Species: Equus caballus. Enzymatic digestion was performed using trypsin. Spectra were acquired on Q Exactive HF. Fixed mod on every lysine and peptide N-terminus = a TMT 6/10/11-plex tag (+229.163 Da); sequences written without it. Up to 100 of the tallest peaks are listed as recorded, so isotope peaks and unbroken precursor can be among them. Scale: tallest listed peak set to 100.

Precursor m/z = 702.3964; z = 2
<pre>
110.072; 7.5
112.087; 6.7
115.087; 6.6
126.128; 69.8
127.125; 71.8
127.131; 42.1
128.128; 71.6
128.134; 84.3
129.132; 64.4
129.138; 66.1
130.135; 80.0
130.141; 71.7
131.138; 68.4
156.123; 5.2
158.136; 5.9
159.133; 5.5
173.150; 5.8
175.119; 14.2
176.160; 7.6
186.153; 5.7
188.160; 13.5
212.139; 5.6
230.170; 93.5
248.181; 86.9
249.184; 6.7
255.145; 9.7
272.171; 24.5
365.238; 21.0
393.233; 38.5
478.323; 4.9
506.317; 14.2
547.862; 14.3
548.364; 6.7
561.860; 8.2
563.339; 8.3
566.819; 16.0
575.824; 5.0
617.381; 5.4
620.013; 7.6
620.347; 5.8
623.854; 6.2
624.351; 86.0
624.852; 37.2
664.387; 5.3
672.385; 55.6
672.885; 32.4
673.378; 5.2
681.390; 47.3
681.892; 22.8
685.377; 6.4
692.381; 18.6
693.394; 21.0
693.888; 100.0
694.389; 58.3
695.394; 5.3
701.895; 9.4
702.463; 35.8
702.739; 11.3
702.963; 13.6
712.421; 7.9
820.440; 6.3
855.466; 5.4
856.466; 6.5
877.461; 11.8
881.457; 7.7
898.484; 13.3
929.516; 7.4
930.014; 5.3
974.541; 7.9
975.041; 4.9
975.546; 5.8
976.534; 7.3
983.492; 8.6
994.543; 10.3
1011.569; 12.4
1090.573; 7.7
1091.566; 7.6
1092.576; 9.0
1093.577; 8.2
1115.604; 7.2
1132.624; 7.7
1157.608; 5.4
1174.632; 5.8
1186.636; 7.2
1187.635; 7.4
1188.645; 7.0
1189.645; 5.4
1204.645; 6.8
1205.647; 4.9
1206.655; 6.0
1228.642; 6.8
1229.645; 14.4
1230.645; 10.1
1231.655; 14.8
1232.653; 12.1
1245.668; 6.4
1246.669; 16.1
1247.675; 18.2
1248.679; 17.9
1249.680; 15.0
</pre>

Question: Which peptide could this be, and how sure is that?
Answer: {"YLGEQGVRPR": "99%"}

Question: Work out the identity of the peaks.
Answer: 175.119 = y1+, 272.171 = y2+, 712.421 = y6+, 898.484 = y8+, 1011.569 = y9+, 393.233 = b1+, 506.317 = b2+, 563.339 = b3+, 692.381 = b4+, 820.440 = b5+, 877.461 = b6+, 976.534 = b7+, 1132.624 = b8+, 566.819 = b8++, 255.145 = y2-NH3+, 881.457 = y8-NH3+, 994.543 = y9-NH3+, 1115.604 = b8-NH3+, 365.238 = a1+, 478.323 = a2+, 664.387 = a4+, 693.394 = p-H2O++, 693.888 = p-NH3++, 112.087 = Imm-R-NH3, 230.170 = cleaved tag, 126.128 = reporter ion, 127.125 = reporter ion, 127.131 = reporter ion, 128.128 = reporter ion, 128.134 = reporter ion, 129.132 = reporter ion, 129.138 = reporter ion, 130.135 = reporter ion, 130.141 = reporter ion, 131.138 = reporter ion, 694.389 = p-NH3++ isotope

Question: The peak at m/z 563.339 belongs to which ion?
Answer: The ion at m/z 563.339 is b3+, corresponding to the first 3 residues (YLG), charge 1+.

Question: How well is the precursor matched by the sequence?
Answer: Computed m/z 702.4015, giving -7.2 ppm error.

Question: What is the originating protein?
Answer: Phosphoethanolamine/phosphocholine phosphatase (PHOSPHO1, F6XQJ9), residues 157 to 166.